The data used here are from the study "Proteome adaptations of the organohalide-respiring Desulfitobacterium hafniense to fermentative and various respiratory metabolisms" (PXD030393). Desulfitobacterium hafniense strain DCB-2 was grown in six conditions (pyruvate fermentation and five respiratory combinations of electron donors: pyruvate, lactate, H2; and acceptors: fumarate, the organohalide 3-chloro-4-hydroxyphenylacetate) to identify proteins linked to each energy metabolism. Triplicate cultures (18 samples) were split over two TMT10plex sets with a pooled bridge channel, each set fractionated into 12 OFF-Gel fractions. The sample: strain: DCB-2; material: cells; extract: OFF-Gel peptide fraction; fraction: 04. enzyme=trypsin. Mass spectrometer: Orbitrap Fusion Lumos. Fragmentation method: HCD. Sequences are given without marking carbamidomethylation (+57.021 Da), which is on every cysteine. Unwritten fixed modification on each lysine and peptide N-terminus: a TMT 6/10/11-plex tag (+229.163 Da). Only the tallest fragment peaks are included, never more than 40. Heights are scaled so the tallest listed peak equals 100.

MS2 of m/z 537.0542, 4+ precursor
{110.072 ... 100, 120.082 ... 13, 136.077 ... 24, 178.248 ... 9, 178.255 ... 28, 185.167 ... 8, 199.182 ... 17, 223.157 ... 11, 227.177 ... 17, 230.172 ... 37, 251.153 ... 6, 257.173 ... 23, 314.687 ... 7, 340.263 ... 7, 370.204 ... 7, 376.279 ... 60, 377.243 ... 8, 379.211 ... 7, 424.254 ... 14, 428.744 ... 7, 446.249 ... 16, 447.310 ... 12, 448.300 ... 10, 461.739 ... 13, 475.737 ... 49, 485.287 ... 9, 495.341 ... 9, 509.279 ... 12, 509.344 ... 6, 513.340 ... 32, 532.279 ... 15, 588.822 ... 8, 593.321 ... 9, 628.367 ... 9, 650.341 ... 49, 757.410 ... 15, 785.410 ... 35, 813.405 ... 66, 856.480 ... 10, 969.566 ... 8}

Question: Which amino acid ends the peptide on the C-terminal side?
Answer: K (lysine).

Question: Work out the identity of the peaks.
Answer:
  376.279 y1
  513.340 y2
  257.173 y2++
  628.367 y3
  314.687 y3++
  757.410 y4
  379.211 y4++
  856.480 y5
  428.744 y5++
  969.566 y6
  485.287 y6++
  446.249 b2
  593.321 b3
  650.341 b4
  813.405 b5
  475.737 b6++
  532.279 b7++
  588.822 b8++
  370.204 y4-H2O++
  785.410 a5
  199.182 int. II-CO
  223.157 int. HI-CO
  227.177 int. II
  251.153 int. HI
  340.263 int. IIL
  110.072 H immonium
  120.082 F immonium
  136.077 Y immonium
  230.172 whole tag

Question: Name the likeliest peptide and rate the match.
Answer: SEFGYHIILVEDHK
Estimated probability: 0.99

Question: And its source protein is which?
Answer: peptidylprolyl isomerase (Dhaf_0132, B8FZB8), residues 250 to 263.

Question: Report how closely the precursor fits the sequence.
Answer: The calculated value is m/z 537.0491, and the resulting error is +9.5 ppm.

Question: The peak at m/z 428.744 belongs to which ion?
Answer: The ion y5++ gives the peak at m/z 428.744; it corresponds to the last 5 residues (VEDHK), charge 2+.

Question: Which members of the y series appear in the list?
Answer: y1, y2, y3, y4, y5 and y6.